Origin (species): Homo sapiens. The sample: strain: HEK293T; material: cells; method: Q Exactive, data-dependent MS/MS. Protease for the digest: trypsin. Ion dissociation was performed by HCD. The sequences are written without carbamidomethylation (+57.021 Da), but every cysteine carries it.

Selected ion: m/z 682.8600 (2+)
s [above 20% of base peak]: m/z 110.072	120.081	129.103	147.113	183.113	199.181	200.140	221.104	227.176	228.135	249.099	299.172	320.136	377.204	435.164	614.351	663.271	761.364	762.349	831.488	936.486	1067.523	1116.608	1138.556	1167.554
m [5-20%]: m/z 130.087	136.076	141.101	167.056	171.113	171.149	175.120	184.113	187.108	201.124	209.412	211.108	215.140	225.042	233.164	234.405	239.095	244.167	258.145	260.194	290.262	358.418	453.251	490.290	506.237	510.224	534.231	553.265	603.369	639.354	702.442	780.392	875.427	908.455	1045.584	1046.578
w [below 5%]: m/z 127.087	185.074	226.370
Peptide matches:
  (pyro)-QHADVEVILTEK, 0.99
PTMs: cyclisation to pyroglutamate on the N-terminus; Chemical formula: C60H97N15O21; Calculated mass: 1363.6983 Da; Precursor error: +5.2 ppm; Intensity explained: 52%; From protein: Histone-lysine N-methyltransferase SETD2 (SETD2, Q9BYW2); Residues: 1548-1559; Protein's organism: Homo sapiens; Order not fixed by the main ion series: Q1-H2, T10-E11
Interpreted peaks: 110.072 (H immonium); 129.103 (y_1-H2O); 130.087 (y_1-NH3); 147.113 (y_1); 199.181 (int. IL-CO); 215.140 (int. LT); 221.104 (a_2); 227.176 (int. IL); 249.099 (b_2); 258.145 (y_2-H2O); 320.136 (b_3); 377.204 (y_3); 435.164 (b_4); 490.290 (y_4); 506.237 (a_5); 534.231 (b_5); 603.369 (y_5); 663.271 (b_6); 702.442 (y_6); 762.349 (b_7); 831.488 (y_7); 875.427 (b_8); 1045.584 (y_9); 1046.578 (y_9 isotope); 1116.608 (y_10)